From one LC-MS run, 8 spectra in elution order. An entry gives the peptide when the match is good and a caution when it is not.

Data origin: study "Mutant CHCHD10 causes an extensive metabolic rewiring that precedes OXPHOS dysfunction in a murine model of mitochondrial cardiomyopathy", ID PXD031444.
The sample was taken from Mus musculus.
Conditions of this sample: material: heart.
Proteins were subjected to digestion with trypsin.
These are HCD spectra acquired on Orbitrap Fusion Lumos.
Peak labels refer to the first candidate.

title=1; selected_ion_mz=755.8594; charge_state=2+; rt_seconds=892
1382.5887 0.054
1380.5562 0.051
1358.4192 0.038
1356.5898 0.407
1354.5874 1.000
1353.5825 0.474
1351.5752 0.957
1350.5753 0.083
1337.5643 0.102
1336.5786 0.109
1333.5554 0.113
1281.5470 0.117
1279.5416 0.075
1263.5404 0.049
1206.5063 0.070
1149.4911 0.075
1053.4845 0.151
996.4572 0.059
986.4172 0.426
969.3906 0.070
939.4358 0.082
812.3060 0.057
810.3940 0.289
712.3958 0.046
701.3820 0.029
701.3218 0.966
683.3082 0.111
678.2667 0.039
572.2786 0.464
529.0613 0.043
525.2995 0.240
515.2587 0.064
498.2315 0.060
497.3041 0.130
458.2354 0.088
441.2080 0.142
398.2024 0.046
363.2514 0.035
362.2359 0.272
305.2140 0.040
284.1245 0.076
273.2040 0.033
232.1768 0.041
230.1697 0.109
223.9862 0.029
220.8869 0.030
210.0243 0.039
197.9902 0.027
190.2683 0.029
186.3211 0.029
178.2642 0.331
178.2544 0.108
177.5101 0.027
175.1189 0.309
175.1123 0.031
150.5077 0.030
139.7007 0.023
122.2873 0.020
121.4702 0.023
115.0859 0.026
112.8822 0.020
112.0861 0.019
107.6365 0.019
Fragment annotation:
y1: 175.1189
y4: 458.2354
y5: 515.2587
y6: 572.2786
y7: 701.3218
y10: 986.4172
y11: 1149.4911
b1: 362.2359
b2: 525.2995
b5: 810.3940
b6: 939.4358
b7: 996.4572
b8: 1053.4845
y4-NH3: 441.2080
y5-NH3: 498.2315
y7-H2O: 683.3082
y10-NH3: 969.3906
a2: 497.3041
int PGE: 284.1245
imm R-NH3: 112.0861
cleaved tag: 305.2140
Interpretation: (tmtpro)-GYP(ox)GDEGGPGER (confidence 70%)

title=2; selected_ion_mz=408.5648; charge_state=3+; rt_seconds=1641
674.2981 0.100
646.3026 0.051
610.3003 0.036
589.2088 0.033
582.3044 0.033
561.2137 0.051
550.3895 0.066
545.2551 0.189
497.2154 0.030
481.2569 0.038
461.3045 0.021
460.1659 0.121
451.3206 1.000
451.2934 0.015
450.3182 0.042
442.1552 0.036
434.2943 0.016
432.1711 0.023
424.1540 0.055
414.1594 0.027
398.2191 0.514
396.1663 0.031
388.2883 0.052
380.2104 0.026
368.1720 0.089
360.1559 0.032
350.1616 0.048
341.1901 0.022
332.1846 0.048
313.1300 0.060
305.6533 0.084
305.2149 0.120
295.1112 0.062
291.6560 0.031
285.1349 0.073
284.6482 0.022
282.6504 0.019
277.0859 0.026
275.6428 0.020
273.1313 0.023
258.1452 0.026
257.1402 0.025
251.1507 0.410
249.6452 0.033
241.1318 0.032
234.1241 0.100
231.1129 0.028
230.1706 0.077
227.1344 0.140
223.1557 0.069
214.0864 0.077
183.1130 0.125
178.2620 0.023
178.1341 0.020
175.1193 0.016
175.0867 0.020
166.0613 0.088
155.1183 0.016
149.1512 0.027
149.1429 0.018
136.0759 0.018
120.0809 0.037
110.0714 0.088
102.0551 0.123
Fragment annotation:
y1: 451.3206
y2: 550.3895
b2: 251.1507
b3: 398.2191
b4: 545.2551
b4++: 273.1313
b5: 674.2981
y1-NH3: 434.2943
b3-H2O: 380.2104
b4-CH4SO: 481.2569
b5-CH4SO: 610.3003
a2: 223.1557
a5: 646.3026
int HF-CO: 257.1402
int M(ox)E: 277.0859
int HF: 285.1349
int FM(ox): 295.1112
int FM(ox)E: 424.1540
int HFM(ox): 432.1711
int HFM(ox)E: 561.2137
imm E: 102.0551
imm H: 110.0714
imm F: 120.0809
cleaved tag: 305.2149
Interpretation: LHFM(ox)EVK(tmtpro) (confidence 98%)

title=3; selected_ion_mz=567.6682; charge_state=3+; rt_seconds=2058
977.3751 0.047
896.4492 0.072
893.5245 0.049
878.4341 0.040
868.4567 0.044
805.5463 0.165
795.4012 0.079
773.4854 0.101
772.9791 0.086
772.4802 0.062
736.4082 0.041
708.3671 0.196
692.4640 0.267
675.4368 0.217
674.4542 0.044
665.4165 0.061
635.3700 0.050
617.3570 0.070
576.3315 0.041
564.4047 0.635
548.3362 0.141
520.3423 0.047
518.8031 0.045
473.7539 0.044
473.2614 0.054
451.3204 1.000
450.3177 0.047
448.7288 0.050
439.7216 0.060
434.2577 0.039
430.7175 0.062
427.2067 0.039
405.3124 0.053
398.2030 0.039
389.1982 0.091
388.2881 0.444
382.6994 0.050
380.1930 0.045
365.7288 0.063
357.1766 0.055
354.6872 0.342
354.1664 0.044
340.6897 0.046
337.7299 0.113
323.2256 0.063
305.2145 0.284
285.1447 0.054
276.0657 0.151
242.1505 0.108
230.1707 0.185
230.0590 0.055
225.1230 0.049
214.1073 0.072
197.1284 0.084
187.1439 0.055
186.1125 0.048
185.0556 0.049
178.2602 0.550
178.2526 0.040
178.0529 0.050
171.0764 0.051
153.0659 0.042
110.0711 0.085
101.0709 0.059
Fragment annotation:
y1: 451.3204
y2: 564.4047
y3: 692.4640
y4: 805.5463
b2: 276.0657
b3: 708.3671
b3++: 354.6872
b4: 795.4012
b4++: 398.2030
b5: 896.4492
b5++: 448.7288
y3-H2O: 674.4542
y3-NH3: 675.4368
b4-H2O++: 389.1982
b5-H2O: 878.4341
b5-H2O++: 439.7216
a5: 868.4567
int LQ: 242.1505
int K(tmtpro)S: 520.3423
int DK(tmtpro): 548.3362
int DK(tmtpro)S-H2O: 617.3570
int DK(tmtpro)S: 635.3700
imm Q: 101.0709
cleaved tag: 305.2145
Interpretation: C(cam)DK(tmtpro)STLQIK(tmtpro) (confidence 99%)

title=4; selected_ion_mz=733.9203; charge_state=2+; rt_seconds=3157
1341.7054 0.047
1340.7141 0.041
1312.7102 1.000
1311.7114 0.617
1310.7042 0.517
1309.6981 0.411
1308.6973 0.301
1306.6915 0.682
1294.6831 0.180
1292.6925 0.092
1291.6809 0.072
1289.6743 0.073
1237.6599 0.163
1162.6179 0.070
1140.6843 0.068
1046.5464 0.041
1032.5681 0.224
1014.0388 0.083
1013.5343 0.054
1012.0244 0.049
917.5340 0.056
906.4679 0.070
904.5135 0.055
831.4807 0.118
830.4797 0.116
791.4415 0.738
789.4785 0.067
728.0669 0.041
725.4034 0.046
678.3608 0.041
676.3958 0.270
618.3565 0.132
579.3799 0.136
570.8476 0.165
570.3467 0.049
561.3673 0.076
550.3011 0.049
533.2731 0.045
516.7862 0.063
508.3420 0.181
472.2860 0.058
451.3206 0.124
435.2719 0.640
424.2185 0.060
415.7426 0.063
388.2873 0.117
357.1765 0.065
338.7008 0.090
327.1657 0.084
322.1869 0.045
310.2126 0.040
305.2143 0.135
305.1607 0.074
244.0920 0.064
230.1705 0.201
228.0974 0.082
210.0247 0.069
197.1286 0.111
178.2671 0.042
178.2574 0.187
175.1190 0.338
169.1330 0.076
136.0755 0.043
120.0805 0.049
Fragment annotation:
y1: 175.1190
y2: 322.1869
y3: 435.2719
y4: 550.3011
y5: 678.3608
y6: 791.4415
y7: 906.4679
b2: 561.3673
b3: 676.3958
b4: 789.4785
b5: 917.5340
b6: 1032.5681
b6++: 516.7862
y2-NH3: 305.1607
y4-NH3: 533.2731
p-NH3++: 725.4034
int QDL: 357.1765
imm F: 120.0805
cleaved tag: 305.2143
Interpretation: K(tmtpro)QDLQDLFR (confidence 90%); alternatively (tmtpro)-KQDLQDLFR (confidence 5%)

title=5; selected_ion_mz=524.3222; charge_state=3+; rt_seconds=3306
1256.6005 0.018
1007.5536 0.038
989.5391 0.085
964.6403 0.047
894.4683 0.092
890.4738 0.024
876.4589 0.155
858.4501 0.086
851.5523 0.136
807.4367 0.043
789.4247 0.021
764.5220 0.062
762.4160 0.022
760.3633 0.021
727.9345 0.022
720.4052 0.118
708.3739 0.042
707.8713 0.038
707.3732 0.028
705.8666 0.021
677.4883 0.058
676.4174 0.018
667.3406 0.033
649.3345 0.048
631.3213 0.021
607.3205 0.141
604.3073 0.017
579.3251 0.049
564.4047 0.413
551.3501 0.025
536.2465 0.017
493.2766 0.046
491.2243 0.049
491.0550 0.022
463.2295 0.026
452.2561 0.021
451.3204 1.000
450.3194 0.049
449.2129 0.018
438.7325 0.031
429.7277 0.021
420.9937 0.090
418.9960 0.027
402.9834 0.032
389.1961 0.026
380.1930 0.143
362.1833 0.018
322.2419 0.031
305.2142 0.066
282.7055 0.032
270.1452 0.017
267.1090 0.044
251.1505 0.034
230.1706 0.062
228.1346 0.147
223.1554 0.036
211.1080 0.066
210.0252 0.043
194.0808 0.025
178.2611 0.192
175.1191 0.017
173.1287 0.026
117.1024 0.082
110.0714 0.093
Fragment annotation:
y1: 451.3204
y2: 564.4047
y2++: 282.7055
y3: 677.4883
y4: 764.5220
y5: 851.5523
y6: 964.6403
y7++: 551.3501
b2: 228.1346
b5: 607.3205
b6: 720.4052
b7: 807.4367
b8: 894.4683
b9: 1007.5536
y10-NH3++: 727.9345
b2-NH3: 211.1080
b7-H2O: 789.4247
b8-H2O: 876.4589
b8-H2O++: 438.7325
b9-H2O: 989.5391
a5: 579.3251
int HI-CO: 223.1554
int HI: 251.1505
int EH: 267.1090
int IEH-H2O: 362.1833
int IEH: 380.1930
int IEHI: 493.2766
imm H: 110.0714
cleaved tag: 305.2142
Interpretation: VQIEHISSLIK(tmtpro) (confidence 99%)

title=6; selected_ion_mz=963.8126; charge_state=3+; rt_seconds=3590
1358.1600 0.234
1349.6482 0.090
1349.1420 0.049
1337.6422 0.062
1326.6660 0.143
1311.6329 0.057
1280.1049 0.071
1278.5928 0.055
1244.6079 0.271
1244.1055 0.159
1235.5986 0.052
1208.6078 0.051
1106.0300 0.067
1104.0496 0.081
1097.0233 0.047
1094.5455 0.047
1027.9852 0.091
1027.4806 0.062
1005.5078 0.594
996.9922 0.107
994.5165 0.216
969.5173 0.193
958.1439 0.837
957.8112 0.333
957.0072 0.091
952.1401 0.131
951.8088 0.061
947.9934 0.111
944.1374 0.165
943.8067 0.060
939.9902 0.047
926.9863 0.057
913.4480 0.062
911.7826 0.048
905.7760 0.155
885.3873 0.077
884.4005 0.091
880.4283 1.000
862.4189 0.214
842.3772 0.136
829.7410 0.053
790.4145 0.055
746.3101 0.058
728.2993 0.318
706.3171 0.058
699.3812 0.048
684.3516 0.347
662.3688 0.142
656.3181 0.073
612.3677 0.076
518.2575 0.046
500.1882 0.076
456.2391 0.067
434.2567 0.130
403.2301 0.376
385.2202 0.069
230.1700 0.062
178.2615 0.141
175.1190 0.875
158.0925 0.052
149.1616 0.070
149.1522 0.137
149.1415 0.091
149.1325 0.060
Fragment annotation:
y1: 175.1190
y3: 403.2301
y4: 518.2575
y7: 880.4283
b1: 434.2567
b3: 662.3688
b9: 1311.6329
b14++: 947.9934
b15++: 1005.5078
b19++: 1244.1055
b21++: 1358.1600
y1-NH3: 158.0925
y3-H2O: 385.2202
y7-H2O: 862.4189
y19-NH3++: 1106.0300
b15-NH3++: 996.9922
b19-NH3++: 1235.5986
b21-NH3++: 1349.6482
p-H2O+++: 957.8112
p-NH3+++: 958.1439
int PQHDLD: 706.3171
b19++ isotope: 1244.6079
Interpretation: (tmtpro)-EIDQEAAVEVSQLRDPQHDLDR and a sodium ion in place of a proton (+21.982 Da), position not fixed by the fragments (confidence 40%)

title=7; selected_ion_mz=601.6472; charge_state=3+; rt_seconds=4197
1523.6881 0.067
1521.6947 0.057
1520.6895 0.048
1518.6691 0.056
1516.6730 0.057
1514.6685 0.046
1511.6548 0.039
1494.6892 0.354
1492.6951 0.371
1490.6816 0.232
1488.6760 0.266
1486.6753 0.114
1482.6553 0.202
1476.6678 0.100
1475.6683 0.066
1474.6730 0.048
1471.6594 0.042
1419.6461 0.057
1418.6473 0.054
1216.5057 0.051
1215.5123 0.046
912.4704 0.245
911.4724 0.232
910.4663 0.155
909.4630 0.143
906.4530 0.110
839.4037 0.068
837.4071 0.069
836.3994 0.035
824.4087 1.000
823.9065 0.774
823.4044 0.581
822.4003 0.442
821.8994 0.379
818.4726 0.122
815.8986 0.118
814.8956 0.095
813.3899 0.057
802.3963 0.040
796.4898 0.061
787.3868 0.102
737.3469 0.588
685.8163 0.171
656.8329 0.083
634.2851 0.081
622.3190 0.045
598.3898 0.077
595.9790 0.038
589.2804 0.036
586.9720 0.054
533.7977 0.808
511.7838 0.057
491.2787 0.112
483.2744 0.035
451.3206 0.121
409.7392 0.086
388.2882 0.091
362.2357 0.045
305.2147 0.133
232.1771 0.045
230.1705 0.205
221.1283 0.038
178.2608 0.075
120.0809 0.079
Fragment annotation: none
Interpretation: not identified

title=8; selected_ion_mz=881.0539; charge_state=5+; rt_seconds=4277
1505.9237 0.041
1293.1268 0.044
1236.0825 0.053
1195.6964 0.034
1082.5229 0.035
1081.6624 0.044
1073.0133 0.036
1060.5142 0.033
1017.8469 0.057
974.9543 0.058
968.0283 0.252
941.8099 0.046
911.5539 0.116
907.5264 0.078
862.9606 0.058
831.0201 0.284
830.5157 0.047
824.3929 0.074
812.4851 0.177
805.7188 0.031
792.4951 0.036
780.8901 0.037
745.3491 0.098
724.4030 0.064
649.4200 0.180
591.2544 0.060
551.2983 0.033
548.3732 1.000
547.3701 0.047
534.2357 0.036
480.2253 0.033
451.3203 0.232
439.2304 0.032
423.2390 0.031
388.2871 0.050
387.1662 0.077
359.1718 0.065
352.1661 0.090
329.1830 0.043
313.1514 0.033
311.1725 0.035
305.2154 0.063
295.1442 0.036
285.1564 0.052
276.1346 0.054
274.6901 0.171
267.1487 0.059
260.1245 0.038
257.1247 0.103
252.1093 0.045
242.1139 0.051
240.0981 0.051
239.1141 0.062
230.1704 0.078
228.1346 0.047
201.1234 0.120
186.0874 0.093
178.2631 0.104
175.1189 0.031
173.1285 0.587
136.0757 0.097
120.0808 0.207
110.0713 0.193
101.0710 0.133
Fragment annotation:
y1: 451.3203
y2: 548.3732
y2++: 274.6901
y3: 649.4200
y4: 812.4851
y5: 911.5539
y7: 1081.6624
y8: 1195.6964
b2: 201.1234
b3: 329.1830
b3-H2O: 311.1725
b5-H2O: 439.2304
a2: 173.1285
int QG: 186.0874
int VQ: 228.1346
int TH: 239.1141
int HN: 252.1093
int QGA: 257.1247
int FF-CO: 267.1487
int GAF: 276.1346
int VQG: 285.1564
int FF: 295.1442
int FFG: 352.1661
int PVYK(tmtpro): 792.4951
int PVYK(tmtpro)D: 907.5264
imm Q: 101.0710
imm H: 110.0713
imm F: 120.0808
imm Y: 136.0757
cleaved tag: 305.2154
Interpretation: TVQGAFFGVPVYK(tmtpro)DHENC(cam)ISGEDITHNGIVYTPK(tmtpro) (confidence 90%)